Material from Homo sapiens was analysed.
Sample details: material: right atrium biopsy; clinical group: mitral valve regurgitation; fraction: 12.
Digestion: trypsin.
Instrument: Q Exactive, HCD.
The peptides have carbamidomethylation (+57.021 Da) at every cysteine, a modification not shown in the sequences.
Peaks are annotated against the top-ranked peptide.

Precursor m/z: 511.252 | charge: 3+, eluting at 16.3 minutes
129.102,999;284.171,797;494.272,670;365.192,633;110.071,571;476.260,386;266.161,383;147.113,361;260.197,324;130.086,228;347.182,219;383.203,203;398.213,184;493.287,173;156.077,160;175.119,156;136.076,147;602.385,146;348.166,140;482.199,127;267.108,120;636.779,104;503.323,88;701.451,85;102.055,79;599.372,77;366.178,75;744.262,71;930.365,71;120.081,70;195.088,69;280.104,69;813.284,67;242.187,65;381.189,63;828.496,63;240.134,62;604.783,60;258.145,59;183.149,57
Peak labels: 102.06 immonium E; 110.07 immonium H; 129.10 y1-H2O; 130.09 y1-NH3; 147.11 y1; 242.19 y2-H2O; 260.20 y2; 267.11 b2; 482.20 b4; 503.32 y4; 602.39 y5; 636.78 b11 2+; 701.45 y6; 744.26 b6; 813.28 b7-H2O; 930.37 b8
Ranking:
1. HESQM[Oxidation]DSVVKDLK, 99%
Elemental formula: C63H106N18O24S
Monoisotopic mass: 1530.7348 Da
Backbone bonds with an ion: 8 of 12
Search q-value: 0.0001
Species: Homo sapiens
Precursor neutral mass: 1530.734 Da
Stretches of unproven order: H1-E2, S3-Q4, M5-D6, K10-D11